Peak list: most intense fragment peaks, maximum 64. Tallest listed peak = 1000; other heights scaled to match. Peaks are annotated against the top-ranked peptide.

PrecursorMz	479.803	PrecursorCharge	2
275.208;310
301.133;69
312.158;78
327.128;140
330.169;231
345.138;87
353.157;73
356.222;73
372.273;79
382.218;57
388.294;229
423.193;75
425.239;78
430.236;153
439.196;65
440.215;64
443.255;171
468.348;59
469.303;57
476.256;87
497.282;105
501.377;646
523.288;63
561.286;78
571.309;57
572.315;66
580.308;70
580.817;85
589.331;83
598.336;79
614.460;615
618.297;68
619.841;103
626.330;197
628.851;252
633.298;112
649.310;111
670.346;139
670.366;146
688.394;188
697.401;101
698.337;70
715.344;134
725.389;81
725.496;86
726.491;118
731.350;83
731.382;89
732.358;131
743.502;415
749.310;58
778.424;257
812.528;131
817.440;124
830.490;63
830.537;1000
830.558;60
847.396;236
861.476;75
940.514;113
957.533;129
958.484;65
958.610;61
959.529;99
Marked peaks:
mz,ion
275.208,y2
312.158,int. SEI-H2O
327.128,b4-H2O
330.169,int. SEI
345.138,b4
388.294,y3
440.215,b5-H2O
469.303,int. EILL
501.377,y4
571.309,b6
614.460,y5
725.496,y6-H2O
743.502,y6
812.528,y7-H2O
830.537,y7
Peptide call: GASEILLKK (favoured, 65%); GASEIILKK (outside chance, 35%)
Mass alone cannot separate the I and L versions.

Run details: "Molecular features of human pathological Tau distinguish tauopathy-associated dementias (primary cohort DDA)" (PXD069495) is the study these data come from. Biological source: Homo sapiens. Conditions of this sample: material: cerebral cortex; clinical group: Alzheimer disease; extract: sarkosyl-insoluble fraction. Digestion enzyme: trypsin. The mass spectrometer used for acquisition was timsTOF Pro.